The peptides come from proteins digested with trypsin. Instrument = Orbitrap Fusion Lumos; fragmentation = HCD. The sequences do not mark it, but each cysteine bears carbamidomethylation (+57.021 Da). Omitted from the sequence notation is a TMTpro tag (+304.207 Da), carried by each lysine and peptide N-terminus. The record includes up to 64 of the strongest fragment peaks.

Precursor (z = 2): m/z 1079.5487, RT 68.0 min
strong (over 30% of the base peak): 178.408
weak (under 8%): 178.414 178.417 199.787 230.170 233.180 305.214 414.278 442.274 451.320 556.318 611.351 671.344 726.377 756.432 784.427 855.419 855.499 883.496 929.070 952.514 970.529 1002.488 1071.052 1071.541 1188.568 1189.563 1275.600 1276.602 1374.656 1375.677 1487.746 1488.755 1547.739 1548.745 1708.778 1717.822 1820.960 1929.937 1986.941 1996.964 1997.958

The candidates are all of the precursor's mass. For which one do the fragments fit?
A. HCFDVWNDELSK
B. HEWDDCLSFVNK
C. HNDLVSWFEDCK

(C)
Series b and y, matched ions: 2 for A, 2 for B and 16 for C.

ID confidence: high, 99%
Fragment annotation: 451.320 (y1 +K), 611.351 (y2 +C), 726.377 (y3 +D), 855.419 (y4 +E), 1002.488 (y5 +F), 1188.568 (y6 +W), 1275.600 (y7 +S), 1374.656 (y8 +V), 1487.746 (y9 +L), 442.274 (b1 +H), 556.318 (b2 +N), 671.344 (b3 +D), 784.427 (b4 +L), 883.496 (b5 +V), 970.529 (b6 +S), 1547.739 (b10), 952.514 (b6-H2O), 414.278 (a1), 756.432 (a4), 855.499 (a5), 305.214 (tag ion), 1189.563 (y6 isotope), 1276.602 (y7 isotope), 1488.755 (y9 isotope)